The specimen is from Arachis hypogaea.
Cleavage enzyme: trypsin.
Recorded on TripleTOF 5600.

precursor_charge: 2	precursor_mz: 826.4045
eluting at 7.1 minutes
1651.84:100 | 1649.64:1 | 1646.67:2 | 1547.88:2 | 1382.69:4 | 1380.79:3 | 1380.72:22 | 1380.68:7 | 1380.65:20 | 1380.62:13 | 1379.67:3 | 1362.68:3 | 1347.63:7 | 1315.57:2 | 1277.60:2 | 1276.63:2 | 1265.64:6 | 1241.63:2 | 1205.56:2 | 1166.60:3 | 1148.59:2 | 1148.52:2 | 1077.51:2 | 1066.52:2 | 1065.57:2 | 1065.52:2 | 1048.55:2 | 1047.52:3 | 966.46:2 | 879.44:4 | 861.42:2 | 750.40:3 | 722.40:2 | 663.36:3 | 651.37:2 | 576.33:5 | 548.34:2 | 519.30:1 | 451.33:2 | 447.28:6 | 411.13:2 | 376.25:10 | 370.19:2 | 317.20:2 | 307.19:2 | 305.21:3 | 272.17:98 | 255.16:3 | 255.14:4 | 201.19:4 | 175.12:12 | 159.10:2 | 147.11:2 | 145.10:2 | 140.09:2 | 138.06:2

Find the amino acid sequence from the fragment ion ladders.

A neutral mass of 1650.794 Da follows from the precursor at m/z 826.4045 with charge 2+.

The y ions, taken from the C-terminus, build up from water plus a proton (19.018):
y1 175.12: +156.10 = R
y2 272.17: +97.05 = P
y? 1205.56: +933.39 = residues not identified by this step
The whole peptide (MH+) lies 446.24 above the last y ion, matching residues not identified by this step

b series from the N-terminal end, starting value H+ (1.007):
b1 376.25: +375.24 = A with the terminal +304.21
b2 447.28: +71.03 = A
b3 576.33: +129.05 = E
b4 663.36: +87.03 = S
b5 750.40: +87.04 = S
b6 879.44: +129.04 = E
b7 966.46: +87.02 = S
b8 1065.52: +99.06 = V
b10 1265.64: +200.12 = a gap consistent with L/I + S, or T + V
b11 1380.68: +115.04 = D
The last b ion falls 253.11 short of MH+ minus water, which corresponds to residues not identified by this step

These singly charged ions give only part of the sequence: [iTRAQ8plex]-AAESSESV(200.12 Da)DPR.

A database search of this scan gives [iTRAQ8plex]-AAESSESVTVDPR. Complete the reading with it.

200.12: TV, 200.116 by calculation
Calculated mass 1650.837 Da; observed 1650.794 Da.

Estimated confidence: 99%
Ions assigned: 175.12: y1, 272.17: y2, 305.21: whole tag, 376.25: b1, 447.28: b2, 548.34: a3, 576.33: b3, 663.36: b4, 722.40: a5, 750.40: b5, 861.42: b6-H2O, 879.44: b6, 966.46: b7, 1047.52: b8-H2O, 1065.52: b8, 1148.59: b9-H2O, 1166.60: b9, 1205.56: y11, 1265.64: b10, 1362.68: b11-H2O, 1380.68: b11, 1651.84: parent